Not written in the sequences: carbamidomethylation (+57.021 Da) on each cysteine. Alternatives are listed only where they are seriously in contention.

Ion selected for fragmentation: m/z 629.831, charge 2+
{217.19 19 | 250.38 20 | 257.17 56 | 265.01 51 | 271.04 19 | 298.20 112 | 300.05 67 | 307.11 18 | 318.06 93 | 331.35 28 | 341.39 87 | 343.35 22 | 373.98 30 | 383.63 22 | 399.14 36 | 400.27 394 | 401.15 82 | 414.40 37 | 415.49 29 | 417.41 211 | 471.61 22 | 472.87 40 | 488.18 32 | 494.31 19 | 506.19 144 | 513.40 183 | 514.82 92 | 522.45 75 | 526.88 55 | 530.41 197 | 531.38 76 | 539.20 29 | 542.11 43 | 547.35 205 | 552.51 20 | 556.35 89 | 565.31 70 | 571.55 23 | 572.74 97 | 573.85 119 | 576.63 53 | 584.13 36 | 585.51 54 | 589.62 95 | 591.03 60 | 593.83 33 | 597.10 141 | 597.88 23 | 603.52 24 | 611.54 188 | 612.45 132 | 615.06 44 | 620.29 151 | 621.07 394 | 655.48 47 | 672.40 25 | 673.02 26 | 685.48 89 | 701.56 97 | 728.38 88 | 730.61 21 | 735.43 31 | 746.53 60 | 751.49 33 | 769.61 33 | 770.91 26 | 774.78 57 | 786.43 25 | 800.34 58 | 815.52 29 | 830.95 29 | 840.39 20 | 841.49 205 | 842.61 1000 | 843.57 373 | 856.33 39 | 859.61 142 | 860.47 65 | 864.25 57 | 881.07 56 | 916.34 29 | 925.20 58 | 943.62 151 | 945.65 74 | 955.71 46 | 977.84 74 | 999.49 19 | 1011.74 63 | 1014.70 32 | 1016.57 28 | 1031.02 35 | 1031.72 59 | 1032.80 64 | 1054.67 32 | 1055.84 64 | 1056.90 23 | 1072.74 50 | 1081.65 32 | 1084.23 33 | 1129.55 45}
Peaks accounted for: y_3 +PQR = 400.27 | y_4 +L = 513.40 | y_7 +PTM = 842.61 | y_8 +T = 943.62 | y_9 +E = 1072.74 | b_4 = 417.41 | b_7 +PTM = 746.53 | b_8 +L = 859.61 | y_9-H2O = 1054.67 | b_3-H2O = 298.20 | b_8-H2O = 841.49 | b_7-H2O or y_6-NH3 = 728.38 | precursor-H2O++ = 621.07 | y_3 isotope = 401.15 | y_7 isotope = 843.57 | b_8 isotope = 860.47
Top hit: VSETPTMLPQR (almost certain, 99%)
Mods: none | Chemical formula: C53H91N15O18S | Intensity explained: 43% | Bond coverage: 5 of 10 | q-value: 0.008 | From protein: Protein ROT1 (M408DRAFT_328704, A0A0C2XK49) | Position in protein: 182-192 | Organism: Serendipita vermifera | Order not fixed by the main ion series: V1-S2, P5-M7, P9-R11

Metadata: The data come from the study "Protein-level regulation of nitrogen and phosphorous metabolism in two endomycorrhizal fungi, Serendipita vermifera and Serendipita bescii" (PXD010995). Species of origin: Serendipita vermifera MAFF 305830. Conditions of this sample: method: 2D LC-MS/MS, LTQ Orbitrap. Proteolytic enzyme: trypsin. Low-resolution MS/MS; allow 0.5 m/z on fragment masses.